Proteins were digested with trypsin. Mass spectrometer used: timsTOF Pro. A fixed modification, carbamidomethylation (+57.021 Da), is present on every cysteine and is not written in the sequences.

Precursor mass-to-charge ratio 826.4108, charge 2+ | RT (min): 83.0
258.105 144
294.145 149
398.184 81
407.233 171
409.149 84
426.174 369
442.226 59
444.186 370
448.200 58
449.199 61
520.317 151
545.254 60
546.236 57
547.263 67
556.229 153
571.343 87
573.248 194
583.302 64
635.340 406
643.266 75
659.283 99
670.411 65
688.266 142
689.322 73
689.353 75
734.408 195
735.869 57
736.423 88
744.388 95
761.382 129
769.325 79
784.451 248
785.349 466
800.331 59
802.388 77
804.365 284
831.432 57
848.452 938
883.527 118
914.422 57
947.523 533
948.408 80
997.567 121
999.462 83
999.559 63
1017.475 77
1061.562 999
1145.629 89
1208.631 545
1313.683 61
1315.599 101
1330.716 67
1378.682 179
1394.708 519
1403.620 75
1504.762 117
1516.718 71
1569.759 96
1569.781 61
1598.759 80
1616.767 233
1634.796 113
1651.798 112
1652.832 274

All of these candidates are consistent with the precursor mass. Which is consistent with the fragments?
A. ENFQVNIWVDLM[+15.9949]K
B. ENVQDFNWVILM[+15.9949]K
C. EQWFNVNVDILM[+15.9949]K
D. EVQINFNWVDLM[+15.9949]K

It is C, EQWFNVNVDILM[+15.9949]K. The counts of b and y ions that match are 2 for A, 3 for B, 14 for C and 2 for D.

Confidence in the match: 0.99
Annotation: 294.15 [y2 +M[+15.9949]K], 407.23 [y3 +L], 520.32 [y4 +I], 635.34 [y5 +D], 734.41 [y6 +V], 848.45 [y7 +N], 947.52 [y8 +V], 1061.56 [y9 +N], 1208.63 [y10 +F], 1394.71 [y11 +W], 258.11 [b2 +EQ], 444.19 [b3 +W], 804.37 [b6 +FNV], 1017.48 [b8 +NV], 571.34 [y5-CH4SO], 670.41 [y6-CH4SO], 784.45 [y7-CH4SO], 831.43 [y7-NH3], 883.53 [y8-CH4SO], 997.57 [y9-CH4SO], 1330.72 [y11-CH4SO], 1504.76 [y12-H2O], 426.17 [b3-H2O], 573.25 [b4-H2O], 688.27 [b5-NH3], 999.46 [b8-H2O], 1651.80 [p], 442.23 [NVDI internal], 448.20 [WFN internal], 547.26 [WFNV internal]